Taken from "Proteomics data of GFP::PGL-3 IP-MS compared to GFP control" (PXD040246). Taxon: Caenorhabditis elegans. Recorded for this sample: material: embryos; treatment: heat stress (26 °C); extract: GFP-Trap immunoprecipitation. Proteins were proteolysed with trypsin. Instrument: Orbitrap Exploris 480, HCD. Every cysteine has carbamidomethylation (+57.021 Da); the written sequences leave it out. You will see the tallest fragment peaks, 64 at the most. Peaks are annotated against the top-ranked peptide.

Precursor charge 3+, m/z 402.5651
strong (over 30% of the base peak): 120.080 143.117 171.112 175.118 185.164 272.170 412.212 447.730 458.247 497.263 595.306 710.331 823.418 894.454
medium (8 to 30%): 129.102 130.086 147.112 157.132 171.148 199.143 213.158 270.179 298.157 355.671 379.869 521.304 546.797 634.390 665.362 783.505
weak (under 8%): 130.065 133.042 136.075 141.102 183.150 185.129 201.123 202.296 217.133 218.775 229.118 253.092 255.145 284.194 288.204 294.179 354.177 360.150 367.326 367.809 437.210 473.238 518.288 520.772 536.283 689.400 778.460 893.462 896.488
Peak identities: 175.118: y_1+ +R; 272.170: y_2+ +P; 458.247: y_3+ +W; 595.306: y_4+ +H; 298.157: y_4++; 710.331: y_5+ +D; 355.671: y_5++; 823.418: y_6+ +I; 412.212: y_6++; 894.454: y_7+ +A; 447.730: y_7++; 497.263: y_8++ +V; 546.797: y_9++ +V; 213.158: b_2+ +IV; 255.145: y_2-NH3+; 185.164: a_2+; 143.117: int(VA-CO); 171.112: int(VA); 171.148: int(VV-CO); 199.143: int(VV); 201.123: int(ID-CO); 229.118: int(ID); 253.092: int(DH); 270.179: int(VVA); 284.194: int(VAI); 437.210: int(AIDH)
Proposed sequence: IVVAIDHWPR [confident, 99%]
Chemical formula: C57H88N16O13
Error: +1.5 ppm
Explained intensity: 73%
Organism: Caenorhabditis elegans
Observed mass: 1204.673 Da